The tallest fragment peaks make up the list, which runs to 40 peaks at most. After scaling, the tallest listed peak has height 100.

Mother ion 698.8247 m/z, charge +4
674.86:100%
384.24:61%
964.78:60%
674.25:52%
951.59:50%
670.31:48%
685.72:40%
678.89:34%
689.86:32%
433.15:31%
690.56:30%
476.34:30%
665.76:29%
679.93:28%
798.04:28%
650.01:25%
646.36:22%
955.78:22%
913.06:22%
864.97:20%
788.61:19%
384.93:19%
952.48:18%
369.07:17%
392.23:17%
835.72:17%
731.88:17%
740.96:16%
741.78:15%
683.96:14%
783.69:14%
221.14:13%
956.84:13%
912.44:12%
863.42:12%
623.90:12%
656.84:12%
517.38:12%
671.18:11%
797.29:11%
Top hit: RNSSPRS(ph)PTNSSEIFTPAHEENVR (prob. 35%); RNSS(ph)PRSPTNSSEIFTPAHEENVR (prob. 35%); RNS(ph)SPRSPTNSSEIFTPAHEENVR (prob. 10%); none of these (prob. 20%)
Precursor neutral mass: 2791.270 Da
Fragment assignments under the best match:
b7-H3PO4(2+): 384.24
y6(2+): 392.23
b7(2+) or b8-H3PO4(2+): 433.15
y8(2+): 476.34
y4: 517.38
y5: 646.36
y11(2+): 656.84
parent-H3PO4(4+): 674.25
b13-H2O(2+): 731.88
b13(2+): 740.96
y20(3+) or y6: 783.69
b14-H2O(2+): 788.61
b14(2+): 797.29
b16-H2O(2+): 912.44
y8: 951.59
y8 isotope: 952.48
y17(2+): 964.78

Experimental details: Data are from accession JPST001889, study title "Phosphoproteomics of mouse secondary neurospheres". The sample material stems from Mus musculus. Conditions of this sample: material: secondary neurospheres (neural stem cells). Proteolytic enzyme: trypsin. For these measurements the instrument was LTQ Orbitrap. Expect fragment mass errors of up to 0.5 m/z.